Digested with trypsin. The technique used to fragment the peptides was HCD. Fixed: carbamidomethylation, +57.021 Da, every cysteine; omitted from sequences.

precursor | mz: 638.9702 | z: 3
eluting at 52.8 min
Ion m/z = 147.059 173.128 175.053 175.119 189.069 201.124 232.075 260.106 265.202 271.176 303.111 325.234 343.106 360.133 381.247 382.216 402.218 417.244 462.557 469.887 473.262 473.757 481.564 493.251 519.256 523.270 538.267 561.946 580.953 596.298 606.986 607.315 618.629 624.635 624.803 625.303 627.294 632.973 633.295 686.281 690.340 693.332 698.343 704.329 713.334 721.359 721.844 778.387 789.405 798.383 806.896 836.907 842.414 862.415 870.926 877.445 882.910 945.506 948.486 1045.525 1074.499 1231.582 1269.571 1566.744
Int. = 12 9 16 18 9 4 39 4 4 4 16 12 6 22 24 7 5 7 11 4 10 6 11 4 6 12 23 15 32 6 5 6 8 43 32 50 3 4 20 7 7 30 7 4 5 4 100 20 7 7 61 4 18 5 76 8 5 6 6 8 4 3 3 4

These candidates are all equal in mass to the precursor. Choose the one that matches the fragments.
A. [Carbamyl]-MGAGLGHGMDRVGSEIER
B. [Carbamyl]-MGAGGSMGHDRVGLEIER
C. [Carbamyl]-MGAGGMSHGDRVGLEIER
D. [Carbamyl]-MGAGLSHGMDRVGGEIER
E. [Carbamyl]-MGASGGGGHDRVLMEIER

Answer A: [Carbamyl]-MGAGLGHGMDRVGSEIER. For the b and y ions, the match counts are 18 for A, 10 for B, 10 for C, 11 for D and 8 for E.

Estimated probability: 0.99
Labelled peaks:
ion	m/z
a1	147.059
b1	175.053
y1	175.119
int. GM	189.069
b2	232.075
b3	303.111
b4	360.133
y3	417.244
y8^2	473.262
y15^3	538.267
y16^3	561.946
y17^3	580.953
y10^2	596.298
y11^2	624.803
prec-17^3	633.295
y6	690.340
y12^2	693.332
y13-17^2	713.334
y13^2	721.844
y14^2	778.387
y7	789.405
y15-17^2	798.383
y15^2	806.896
y16^2	842.414
y17-17^2	862.415
y17^2	870.926
y8	945.506
y11-17	1231.582